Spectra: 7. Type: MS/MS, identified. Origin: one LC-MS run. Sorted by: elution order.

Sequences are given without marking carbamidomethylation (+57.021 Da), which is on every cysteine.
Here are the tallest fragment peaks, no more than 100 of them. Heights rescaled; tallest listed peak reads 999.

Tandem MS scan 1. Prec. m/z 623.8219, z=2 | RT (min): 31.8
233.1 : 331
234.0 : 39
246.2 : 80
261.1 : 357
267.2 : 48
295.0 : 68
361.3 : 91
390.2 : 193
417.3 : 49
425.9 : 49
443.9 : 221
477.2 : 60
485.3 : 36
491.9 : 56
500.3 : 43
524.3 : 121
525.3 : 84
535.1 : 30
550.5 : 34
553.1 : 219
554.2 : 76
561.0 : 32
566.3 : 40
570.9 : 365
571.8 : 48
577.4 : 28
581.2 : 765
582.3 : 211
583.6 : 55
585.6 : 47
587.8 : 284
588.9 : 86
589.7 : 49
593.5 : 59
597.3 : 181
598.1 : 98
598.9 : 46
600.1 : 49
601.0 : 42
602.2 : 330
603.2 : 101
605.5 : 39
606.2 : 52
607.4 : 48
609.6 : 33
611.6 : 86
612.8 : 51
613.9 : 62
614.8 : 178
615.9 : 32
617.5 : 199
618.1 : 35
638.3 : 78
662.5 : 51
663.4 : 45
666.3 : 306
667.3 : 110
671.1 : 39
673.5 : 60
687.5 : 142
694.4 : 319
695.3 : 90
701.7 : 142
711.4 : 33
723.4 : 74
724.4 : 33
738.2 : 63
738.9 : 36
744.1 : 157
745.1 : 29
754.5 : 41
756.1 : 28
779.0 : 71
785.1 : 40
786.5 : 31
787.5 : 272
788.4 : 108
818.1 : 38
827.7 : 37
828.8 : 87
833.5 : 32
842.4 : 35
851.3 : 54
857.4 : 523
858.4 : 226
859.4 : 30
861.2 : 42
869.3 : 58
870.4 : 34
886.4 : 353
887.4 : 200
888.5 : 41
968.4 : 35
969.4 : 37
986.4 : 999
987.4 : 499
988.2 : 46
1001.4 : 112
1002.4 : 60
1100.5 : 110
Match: FLEYIGYDVK (near certain, 99%)
Order taken from the database: F1-L2
What each peak is: y8+ = 986.4; y5+ = 581.2; y7+ = 857.4; y8+ M+1 = 987.4; b2+ = 261.1; b7+ = 886.4; a2+ = 233.1; y6+ = 694.4; b5+ = 666.3; y7+ M+1 = 858.4; b4+ = 553.1; y5+ M+1 = 582.3; b7+ M+1 = 887.4; b3+ = 390.2; precursor-H2O++ = 614.8; y4+ = 524.3; b8+ = 1001.4; b9+ = 1100.5; b5+ M+1 = 667.3; y3+ = 361.3; y6+ M+1 = 695.3; y2+ = 246.2; a5+ = 638.3; b4+ M+1 = 554.2; b6+ = 723.4; b8+ M+1 = 1002.4; y8-NH3+ = 969.4; y8-H2O+ = 968.4; b6+ M+1 = 724.4

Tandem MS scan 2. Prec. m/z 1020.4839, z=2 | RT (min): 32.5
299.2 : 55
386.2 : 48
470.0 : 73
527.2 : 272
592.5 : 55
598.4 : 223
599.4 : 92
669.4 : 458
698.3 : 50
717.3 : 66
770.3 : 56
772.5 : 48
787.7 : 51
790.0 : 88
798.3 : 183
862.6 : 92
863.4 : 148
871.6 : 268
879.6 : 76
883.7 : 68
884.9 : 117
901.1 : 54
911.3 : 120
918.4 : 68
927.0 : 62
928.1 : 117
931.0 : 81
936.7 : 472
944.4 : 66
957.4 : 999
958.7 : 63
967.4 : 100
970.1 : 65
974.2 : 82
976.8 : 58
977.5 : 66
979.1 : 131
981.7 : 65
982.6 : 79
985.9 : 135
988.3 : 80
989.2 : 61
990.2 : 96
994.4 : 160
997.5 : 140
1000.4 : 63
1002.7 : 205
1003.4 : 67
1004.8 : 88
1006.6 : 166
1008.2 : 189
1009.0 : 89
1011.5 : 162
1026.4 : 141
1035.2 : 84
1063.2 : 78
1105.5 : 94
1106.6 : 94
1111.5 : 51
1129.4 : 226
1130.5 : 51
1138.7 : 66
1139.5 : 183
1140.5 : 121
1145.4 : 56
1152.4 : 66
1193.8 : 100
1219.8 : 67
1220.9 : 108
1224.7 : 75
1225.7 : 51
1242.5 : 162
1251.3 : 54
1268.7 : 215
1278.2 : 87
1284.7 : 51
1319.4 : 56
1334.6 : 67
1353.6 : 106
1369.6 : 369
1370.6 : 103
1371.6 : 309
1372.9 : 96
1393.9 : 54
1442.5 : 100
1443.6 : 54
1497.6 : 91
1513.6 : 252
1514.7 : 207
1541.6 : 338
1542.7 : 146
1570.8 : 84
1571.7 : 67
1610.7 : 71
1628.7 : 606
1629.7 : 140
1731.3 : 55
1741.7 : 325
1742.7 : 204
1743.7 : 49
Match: NAILSGDTELDLEAAGCYK (near certain, 99%)
Order taken from the database: N1-A2, G6-D7, C17-K19
What each peak is: y15+ = 1628.7; y6+ = 669.4; y12+ = 1369.6; y14+ = 1541.6; y16+ = 1741.7; b13+ = 1371.6; y4+ = 527.2; y16++ = 871.6; b15+ = 1513.6; b11+ = 1129.4; y11+ = 1268.7; b15+ M+1 = 1514.7; y16+ M+1 = 1742.7; y7+ = 798.3; y10+ = 1139.5; precursor-H2O++ = 1011.5; b12+ = 1242.5; y14+ M+1 = 1542.7; y9+ = 1026.4; b10-NH3+ = 997.5; y15+ M+1 = 1629.7; y10+ M+1 = 1140.5; y8+ = 911.3; y17++ = 928.1; b13-H2O+ = 1353.6; y12+ M+1 = 1370.6; b16+ = 1570.8; b12-H2O+ = 1224.7; y3+ = 470.0; y15-H2O+ = 1610.7; b16+ M+1 = 1571.7; b3+ = 299.2; b11-H2O+ = 1111.5; b11+ M+1 = 1130.5

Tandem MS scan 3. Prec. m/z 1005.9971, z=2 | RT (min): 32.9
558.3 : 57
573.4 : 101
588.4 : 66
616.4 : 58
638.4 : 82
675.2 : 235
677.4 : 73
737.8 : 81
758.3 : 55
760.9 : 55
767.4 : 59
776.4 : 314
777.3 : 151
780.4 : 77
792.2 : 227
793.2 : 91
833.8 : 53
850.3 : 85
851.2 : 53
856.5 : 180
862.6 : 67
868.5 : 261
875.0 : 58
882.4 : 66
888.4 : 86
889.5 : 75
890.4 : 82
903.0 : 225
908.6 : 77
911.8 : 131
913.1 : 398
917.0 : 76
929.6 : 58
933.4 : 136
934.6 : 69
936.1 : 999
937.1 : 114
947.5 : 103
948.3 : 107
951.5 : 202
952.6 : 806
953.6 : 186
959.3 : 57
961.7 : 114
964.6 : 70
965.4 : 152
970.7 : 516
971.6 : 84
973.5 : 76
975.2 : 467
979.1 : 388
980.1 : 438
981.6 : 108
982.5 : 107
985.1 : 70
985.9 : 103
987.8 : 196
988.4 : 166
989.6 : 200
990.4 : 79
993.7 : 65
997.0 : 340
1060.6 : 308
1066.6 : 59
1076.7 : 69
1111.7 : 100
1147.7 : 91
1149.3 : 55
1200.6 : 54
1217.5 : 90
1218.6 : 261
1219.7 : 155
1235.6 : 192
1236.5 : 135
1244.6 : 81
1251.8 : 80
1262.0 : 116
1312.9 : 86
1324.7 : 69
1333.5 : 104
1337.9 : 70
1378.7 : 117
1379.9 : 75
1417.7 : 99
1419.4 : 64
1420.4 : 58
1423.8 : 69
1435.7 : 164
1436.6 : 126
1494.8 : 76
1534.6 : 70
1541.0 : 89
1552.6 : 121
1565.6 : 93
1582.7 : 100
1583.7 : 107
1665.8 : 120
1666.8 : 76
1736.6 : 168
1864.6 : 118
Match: SVLEFGCGTGNITSELAQK (near certain, 99%)
Order taken from the database: S1-V2, C7-G8, G10-I12, A17-K19
What each peak is: y17++ = 913.1; precursor-H2O++ = 997.0; y7+ = 776.4; y10+ = 1060.6; y12+ or b12-NH3+ = 1218.6; y6+ = 675.2; y15++ = 792.2; b9+ = 951.5; b12+ = 1235.6; y16++ = 856.5; y14+ = 1435.7; y7+ M+1 = 777.3; b9-H2O+ = 933.4; b12+ M+1 = 1236.5; y14+ M+1 = 1436.6; b15+ = 1552.6; b16+ = 1665.8; y13+ = 1378.7; y15+ M+1 = 1583.7; y15+ = 1582.7; y14-H2O+ = 1417.7; b12-H2O+ = 1217.5; b8+ = 850.3; b16+ M+1 = 1666.8; y13+ M+1 = 1379.9; b15-H2O+ = 1534.6; b14+ = 1423.8; y5+ = 588.4; b5-H2O+ = 558.3; y7-H2O+ = 758.3; y12-H2O+ = 1200.6; b8+ M+1 = 851.2

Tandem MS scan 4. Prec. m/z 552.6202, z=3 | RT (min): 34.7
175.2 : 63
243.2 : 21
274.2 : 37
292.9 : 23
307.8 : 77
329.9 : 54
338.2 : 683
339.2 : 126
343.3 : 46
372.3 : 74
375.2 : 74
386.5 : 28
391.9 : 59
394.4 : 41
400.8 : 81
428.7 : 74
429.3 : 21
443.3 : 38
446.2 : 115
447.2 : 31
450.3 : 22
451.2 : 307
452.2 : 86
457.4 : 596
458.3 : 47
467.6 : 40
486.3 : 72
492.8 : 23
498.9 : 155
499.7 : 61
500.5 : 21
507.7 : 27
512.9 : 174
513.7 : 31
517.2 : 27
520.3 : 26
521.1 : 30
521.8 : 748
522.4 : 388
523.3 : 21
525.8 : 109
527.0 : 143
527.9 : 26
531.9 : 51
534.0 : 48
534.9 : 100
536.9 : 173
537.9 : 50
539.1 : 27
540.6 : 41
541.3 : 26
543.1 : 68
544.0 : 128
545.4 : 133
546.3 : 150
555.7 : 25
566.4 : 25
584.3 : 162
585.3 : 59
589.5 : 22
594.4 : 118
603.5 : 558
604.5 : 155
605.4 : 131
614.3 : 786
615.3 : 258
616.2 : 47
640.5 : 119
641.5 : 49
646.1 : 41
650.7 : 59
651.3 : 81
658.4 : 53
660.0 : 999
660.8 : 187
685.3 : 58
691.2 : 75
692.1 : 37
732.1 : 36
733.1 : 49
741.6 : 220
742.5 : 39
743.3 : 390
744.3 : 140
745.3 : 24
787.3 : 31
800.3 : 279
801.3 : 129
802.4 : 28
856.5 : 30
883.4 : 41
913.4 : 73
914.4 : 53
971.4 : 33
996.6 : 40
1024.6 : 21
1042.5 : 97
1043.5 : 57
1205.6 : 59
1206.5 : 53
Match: HVFTVTDLEYLYR (near certain, 99%)
Order taken from the database: H1-V5
What each peak is: b11++ = 660.0; y4+ = 614.3; b9++ = 521.8; y2+ = 338.2; b8++ = 457.4; b10++ = 603.5; y5+ = 743.3; y3+ = 451.2; b7+ = 800.3; y4+ M+1 = 615.3; b12++ = 741.6; b9-H2O++ = 512.9; y8++ = 536.9; b5+ = 584.3; y5+ M+1 = 744.3; b7+ M+1 = 801.3; b10-H2O++ = 594.4; b9+ = 1042.5; y3+ M+1 = 452.2; b7++ = 400.8; b11-H2O++ or b11-NH3++ = 651.3; y6++ = 428.7; b8+ = 913.4; y7++ = 486.3; y1+ = 175.2; b5+ M+1 = 585.3; b10+ = 1205.6; b6+ = 685.3; b9+ M+1 = 1043.5; b8+ M+1 = 914.4; b10+ M+1 = 1206.5; y7+ = 971.4; y6+ = 856.5

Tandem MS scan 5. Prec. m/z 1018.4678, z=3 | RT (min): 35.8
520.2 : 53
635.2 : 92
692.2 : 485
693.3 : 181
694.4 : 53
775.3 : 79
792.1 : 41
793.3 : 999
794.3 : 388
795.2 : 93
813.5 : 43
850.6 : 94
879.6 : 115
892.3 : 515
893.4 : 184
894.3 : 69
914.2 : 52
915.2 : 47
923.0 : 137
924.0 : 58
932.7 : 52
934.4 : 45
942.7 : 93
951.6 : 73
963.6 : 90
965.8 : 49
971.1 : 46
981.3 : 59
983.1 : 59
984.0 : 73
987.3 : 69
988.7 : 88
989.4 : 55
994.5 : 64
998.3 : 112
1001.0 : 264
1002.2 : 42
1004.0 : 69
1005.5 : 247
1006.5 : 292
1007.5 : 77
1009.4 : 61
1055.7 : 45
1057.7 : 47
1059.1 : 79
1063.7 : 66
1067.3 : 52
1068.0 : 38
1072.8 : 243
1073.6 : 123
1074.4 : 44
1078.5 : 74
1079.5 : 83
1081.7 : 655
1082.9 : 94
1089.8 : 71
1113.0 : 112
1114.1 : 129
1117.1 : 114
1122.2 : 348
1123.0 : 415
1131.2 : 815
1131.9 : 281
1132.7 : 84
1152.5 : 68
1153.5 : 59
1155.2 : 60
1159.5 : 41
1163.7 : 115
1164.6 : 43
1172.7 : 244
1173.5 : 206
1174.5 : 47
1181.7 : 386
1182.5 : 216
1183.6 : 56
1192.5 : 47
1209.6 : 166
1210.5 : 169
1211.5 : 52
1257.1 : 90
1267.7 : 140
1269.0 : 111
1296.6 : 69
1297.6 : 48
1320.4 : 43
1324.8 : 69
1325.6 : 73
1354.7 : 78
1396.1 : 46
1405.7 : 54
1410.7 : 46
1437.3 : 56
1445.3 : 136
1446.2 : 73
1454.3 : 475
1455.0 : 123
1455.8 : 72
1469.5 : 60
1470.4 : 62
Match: FTLYHTLSDFEDSSNSGFLVTGDNCVK (near certain, 99%)
Order taken from the database: F1-D9, F10-E11, D12-S14, N24-V26
What each peak is: y7+ = 793.3; b20++ = 1131.2; b19++ = 1081.7; y8+ = 892.3; y6+ = 692.2; b26++ = 1454.3; y7+ M+1 = 794.3; b21++ = 1181.7; b20-H2O++ = 1122.2; y9+ = 1005.5; y8+ M+1 = 893.4; y6+ M+1 = 693.3; b22++ = 1210.5; y11+ = 1209.6; b23++ = 1267.7; b16++ = 923.0; b26-H2O++ or y26-NH3++ = 1445.3; b15++ = 879.6; y16++ = 850.6; y5+ = 635.2; y18++ = 988.7; y7-H2O+ = 775.3; b11+ = 1354.7; b9+ = 1078.5; y12+ = 1296.6; y10+ = 1152.5; y10+ M+1 = 1153.5; y4+ = 520.2; y12+ M+1 = 1297.6; y11-NH3+ = 1192.5; y13+ = 1410.7

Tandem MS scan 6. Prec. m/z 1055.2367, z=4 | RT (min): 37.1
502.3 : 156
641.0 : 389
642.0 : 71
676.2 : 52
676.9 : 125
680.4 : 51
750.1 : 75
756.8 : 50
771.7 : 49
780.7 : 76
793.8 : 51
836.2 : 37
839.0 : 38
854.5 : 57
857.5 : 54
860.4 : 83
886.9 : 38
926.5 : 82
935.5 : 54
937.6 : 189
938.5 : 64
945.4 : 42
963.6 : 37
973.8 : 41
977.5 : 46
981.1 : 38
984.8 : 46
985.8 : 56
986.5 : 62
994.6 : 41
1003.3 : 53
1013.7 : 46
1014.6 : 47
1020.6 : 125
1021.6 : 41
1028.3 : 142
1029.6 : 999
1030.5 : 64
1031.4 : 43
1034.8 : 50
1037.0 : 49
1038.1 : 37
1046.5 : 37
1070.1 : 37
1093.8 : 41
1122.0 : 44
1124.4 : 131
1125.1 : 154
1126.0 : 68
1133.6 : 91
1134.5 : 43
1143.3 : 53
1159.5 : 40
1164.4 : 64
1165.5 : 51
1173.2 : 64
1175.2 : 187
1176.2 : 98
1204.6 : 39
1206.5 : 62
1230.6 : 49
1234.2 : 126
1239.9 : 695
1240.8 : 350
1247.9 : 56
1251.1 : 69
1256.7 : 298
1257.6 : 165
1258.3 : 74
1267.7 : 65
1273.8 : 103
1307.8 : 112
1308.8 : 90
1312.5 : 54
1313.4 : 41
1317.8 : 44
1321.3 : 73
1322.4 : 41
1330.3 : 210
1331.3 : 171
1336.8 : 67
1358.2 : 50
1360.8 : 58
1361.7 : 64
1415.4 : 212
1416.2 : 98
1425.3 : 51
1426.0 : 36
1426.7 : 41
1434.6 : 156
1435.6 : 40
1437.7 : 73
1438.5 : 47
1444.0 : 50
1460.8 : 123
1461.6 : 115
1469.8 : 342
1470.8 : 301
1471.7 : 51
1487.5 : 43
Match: DDRLNSLTDESVDVFYTCTLCQSFAPSHVCVVTPER (very likely, 90%)
Order taken from the database: D1-E10, S11-F15, C18-L20, C21-F24, P26-V29, C30-V32, T33-R36
What each peak is: b32+++ = 1239.9; y11++ = 641.0; b25++ = 1469.8; y21++ = 1256.7; y22++ or y34+++ = 1330.3; y16++ = 937.6; y20++ = 1175.2; b24++ = 1434.6; y4+ = 502.3; y19++ = 1124.4; y26+++ = 1020.6; b13+ or b25-H2O++ = 1460.8; y7+ = 860.4; b10+ = 1159.5

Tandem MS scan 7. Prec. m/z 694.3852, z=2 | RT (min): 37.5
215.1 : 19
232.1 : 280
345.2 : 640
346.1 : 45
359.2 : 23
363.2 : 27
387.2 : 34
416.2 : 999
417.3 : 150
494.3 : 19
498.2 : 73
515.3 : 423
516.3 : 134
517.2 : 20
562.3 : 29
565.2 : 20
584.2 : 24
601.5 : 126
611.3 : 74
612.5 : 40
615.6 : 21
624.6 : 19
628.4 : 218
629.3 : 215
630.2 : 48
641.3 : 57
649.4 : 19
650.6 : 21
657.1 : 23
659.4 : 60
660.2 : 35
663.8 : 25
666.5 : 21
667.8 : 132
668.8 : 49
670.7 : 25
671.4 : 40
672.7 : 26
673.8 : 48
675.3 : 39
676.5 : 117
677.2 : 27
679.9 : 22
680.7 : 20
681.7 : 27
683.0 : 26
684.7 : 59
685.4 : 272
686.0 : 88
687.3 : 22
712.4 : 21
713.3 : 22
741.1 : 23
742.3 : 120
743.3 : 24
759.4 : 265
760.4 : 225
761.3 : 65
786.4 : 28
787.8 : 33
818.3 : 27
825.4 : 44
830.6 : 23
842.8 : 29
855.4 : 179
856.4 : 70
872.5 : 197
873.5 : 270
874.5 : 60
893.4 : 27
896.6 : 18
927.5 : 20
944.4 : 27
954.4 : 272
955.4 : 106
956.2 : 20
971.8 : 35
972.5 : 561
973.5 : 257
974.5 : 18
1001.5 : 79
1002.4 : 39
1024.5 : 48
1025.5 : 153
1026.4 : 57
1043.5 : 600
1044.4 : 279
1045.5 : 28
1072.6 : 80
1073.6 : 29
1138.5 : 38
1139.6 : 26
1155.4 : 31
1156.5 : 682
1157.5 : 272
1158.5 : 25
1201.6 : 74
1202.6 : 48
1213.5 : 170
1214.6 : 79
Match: SVEAEIMLVAIGR (near certain, 99%)
Order taken from the database: S1-V2
What each peak is: y4+ = 416.2; b11+ = 1156.5; y3+ = 345.2; b10+ = 1043.5; b9+ = 972.5; y5+ = 515.3; y2+ = 232.1; b10+ M+1 = 1044.4; b9-H2O+ = 954.4; precursor-H2O++ = 685.4; b11+ M+1 = 1157.5; b8+ = 873.5; y7+ = 759.4; b9+ M+1 = 973.5; b7+ = 760.4; y6+ = 628.4; y8+ = 872.5; b8-H2O+ = 855.4; b12+ = 1213.5; b10-H2O+ = 1025.5; y4+ M+1 = 417.3; y11++ = 601.5; b7-H2O+ = 742.3; b9-H2O+ M+1 = 955.4; y10+ = 1072.6; y9+ = 1001.5; b12+ M+1 = 1214.6; y11+ = 1201.6; b6-H2O+ = 611.3; b8-H2O+ M+1 = 856.4; b7+ M+1 = 761.3; b8+ M+1 = 874.5; b10-H2O+ M+1 = 1026.4; y11+ M+1 = 1202.6; y9+ M+1 = 1002.4; b11-H2O+ = 1138.5; b4+ = 387.2; y10+ M+1 = 1073.6; a9+ = 944.4; b11-H2O+ M+1 = 1139.6; b7-H2O+ M+1 = 743.3; a4+ = 359.2; y2-NH3+ = 215.1

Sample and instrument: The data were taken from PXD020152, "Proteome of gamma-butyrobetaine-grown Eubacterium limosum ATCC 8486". The sample material stems from Eubacterium limosum. Proteins were digested with trypsin. Instrument for these spectra: Orbitrap Fusion. MS2 resolution: low (0.5 m/z tolerance).